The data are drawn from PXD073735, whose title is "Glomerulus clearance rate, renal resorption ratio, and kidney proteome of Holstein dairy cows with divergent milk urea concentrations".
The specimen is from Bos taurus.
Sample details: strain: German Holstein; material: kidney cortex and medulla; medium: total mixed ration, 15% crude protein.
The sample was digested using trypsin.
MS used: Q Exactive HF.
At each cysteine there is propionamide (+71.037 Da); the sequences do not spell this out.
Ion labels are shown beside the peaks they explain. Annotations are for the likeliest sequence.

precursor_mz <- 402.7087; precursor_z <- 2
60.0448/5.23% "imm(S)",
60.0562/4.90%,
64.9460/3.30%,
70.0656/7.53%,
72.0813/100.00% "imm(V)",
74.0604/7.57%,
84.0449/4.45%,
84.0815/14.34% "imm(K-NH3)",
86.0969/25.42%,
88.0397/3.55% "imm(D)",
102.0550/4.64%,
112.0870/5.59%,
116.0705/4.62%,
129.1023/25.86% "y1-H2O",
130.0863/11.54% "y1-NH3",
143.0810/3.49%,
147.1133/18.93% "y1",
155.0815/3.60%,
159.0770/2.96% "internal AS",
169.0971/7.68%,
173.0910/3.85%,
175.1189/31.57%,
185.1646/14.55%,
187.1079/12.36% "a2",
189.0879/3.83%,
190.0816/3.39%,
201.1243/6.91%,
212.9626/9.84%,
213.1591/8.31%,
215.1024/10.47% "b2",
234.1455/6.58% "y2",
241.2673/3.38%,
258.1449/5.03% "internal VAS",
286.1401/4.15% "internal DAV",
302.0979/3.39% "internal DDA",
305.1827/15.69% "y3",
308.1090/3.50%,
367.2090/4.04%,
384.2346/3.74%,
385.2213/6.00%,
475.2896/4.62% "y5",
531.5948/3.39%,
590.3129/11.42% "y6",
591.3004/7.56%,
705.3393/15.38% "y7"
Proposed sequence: VDDAVASK
Estimated confidence: 0.99
Molecular formula: C33H57N9O14
Monoisotopic mass: 803.4025 Da
Error: +0.4 ppm
Bonds covered: 6 of 7
Organism: Bos taurus